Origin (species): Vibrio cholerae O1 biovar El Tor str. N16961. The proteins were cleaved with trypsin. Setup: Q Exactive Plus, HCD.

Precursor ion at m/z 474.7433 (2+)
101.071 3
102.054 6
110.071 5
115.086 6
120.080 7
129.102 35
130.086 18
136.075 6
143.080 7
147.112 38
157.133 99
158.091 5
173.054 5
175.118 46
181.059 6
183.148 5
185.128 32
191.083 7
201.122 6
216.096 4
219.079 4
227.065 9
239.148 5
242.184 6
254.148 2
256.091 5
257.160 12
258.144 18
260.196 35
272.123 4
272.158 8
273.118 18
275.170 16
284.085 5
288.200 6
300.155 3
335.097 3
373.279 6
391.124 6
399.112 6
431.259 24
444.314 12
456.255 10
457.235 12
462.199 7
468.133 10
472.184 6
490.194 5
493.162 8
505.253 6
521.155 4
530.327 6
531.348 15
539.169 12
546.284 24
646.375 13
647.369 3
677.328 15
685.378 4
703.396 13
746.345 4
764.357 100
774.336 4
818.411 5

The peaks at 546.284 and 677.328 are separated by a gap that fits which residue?
The gap is 131.044, which matches methionine (M), residue mass 131.040.

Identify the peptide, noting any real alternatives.
ALSMDGVQK
Posterior probability: 99%
Alternatives: none close

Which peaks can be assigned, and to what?
147.112 = y1; 275.170 = y2; 431.259 = y4; 546.284 = y5; 677.328 = y6; 764.357 = y7; 185.128 = b2; 272.158 = b3; 129.102 = y1-H2O; 130.086 = y1-NH3; 257.160 = y2-H2O; 258.144 = y2-NH3; 746.345 = y7-H2O; 254.148 = b3-H2O; 157.133 = a2; 173.054 = internal DG; 191.083 = internal SM-CO; 201.122 = internal LS; 219.079 = internal SM; 272.123 = internal DGV; 391.124 = internal SMDG; 101.071 = Imm-Q

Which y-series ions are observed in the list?
y1, y2, y4, y5, y6 and y7.

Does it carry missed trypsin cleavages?
Zero.